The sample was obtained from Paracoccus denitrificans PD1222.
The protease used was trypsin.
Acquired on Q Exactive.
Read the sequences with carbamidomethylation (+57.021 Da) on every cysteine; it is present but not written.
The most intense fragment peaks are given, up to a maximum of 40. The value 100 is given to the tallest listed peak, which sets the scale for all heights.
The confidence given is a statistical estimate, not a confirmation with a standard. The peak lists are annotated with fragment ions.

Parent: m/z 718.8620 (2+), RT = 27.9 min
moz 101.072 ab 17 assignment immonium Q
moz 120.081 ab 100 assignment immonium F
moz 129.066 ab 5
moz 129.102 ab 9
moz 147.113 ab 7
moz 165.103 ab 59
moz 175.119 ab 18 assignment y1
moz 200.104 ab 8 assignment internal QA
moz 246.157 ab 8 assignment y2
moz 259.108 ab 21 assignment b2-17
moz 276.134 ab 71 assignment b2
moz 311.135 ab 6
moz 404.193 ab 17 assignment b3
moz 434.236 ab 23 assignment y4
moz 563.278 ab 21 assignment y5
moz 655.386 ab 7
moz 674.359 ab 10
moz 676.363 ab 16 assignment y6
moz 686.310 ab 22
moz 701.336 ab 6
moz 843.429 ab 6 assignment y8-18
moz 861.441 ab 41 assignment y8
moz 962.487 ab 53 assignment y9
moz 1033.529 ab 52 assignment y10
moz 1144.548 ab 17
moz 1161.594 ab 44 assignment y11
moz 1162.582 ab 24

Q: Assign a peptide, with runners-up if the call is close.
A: FQQATGQLESTAR, probability 99%

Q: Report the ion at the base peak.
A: The ion immonium F accounts for m/z 120.081: the immonium ion of phenylalanine.

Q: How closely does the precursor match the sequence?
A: Compared with the calculated m/z (718.8601), the error amounts to +2.7 ppm.

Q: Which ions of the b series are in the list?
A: b2 and b3.

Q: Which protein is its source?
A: Large ribosomal subunit protein uL29 (rpmC, A1B035), residues 54 to 66.